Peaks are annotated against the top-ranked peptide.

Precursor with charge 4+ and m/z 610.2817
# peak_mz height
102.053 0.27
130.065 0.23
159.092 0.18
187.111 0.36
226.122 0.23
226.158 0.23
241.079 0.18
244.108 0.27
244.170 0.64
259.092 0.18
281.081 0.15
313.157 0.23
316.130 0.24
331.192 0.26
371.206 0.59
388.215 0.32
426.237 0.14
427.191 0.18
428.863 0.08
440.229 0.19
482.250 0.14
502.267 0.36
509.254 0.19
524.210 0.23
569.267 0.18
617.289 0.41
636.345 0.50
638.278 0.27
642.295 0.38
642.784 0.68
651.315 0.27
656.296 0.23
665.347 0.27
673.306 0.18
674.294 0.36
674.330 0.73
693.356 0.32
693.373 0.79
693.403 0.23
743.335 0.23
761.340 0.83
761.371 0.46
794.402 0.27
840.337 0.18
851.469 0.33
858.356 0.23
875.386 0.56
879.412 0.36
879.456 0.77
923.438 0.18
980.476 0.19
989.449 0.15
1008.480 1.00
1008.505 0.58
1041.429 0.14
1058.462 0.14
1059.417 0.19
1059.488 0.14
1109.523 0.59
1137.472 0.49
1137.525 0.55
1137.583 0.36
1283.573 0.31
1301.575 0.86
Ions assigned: 244.170 = y_2 +PK, 331.192 = y_3 +S, 388.215 = y_4 +G, 502.267 = y_5 +N, 617.289 = y_6 +D, 761.340 = y_8 +SG, 875.386 = y_9 +N, 1301.575 = y_14, 371.206 = b_3 +DVR, 636.345 = b_6 +PPA, 693.373 = b_7 +G, 879.456 = b_8 +W, 440.229 = b_8++, 1008.480 = b_9 +E, 1137.525 = b_10 +E, 569.267 = b_10++, 656.296 = y_7-H2O, 743.335 = y_8-H2O, 858.356 = y_9-NH3, 1058.462 = y_11-H2O, 1059.417 = y_11-NH3, 1283.573 = y_14-H2O, 642.295 = y_14-H2O++, 642.784 = y_14-NH3++, 226.122 = b_4-NH3++, 673.306 = b_13-NH3++, 1137.472 = b_23-H2O++, 187.111 = a_2, 244.108 = internal-GW, 259.092 = internal-EE, 316.130 = internal-WE, 427.191 = internal-PGASN, 509.254 = internal-PPAGW, 159.092 = imm W
Possible sequences:
#1 DVRPPAGWEEPGASNNSGDNGSPK (confident)
Modified residues: none
Molecular formula: C101H152N32O39
Error: +3.4 ppm
Matched intensity: 62%
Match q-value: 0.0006
Protein match: ATP-dependent zinc metalloprotease FtsH (ftsH, P0AAI3)
Location: 597-620
Organism: Escherichia coli

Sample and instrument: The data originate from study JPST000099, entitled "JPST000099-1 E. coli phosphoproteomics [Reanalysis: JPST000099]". The sample analysed here came from Escherichia coli. Conditions of this sample: extract: phosphopeptide enrichment. Proteins were cut into peptides with trypsin. Which instrument? TripleTOF 5600.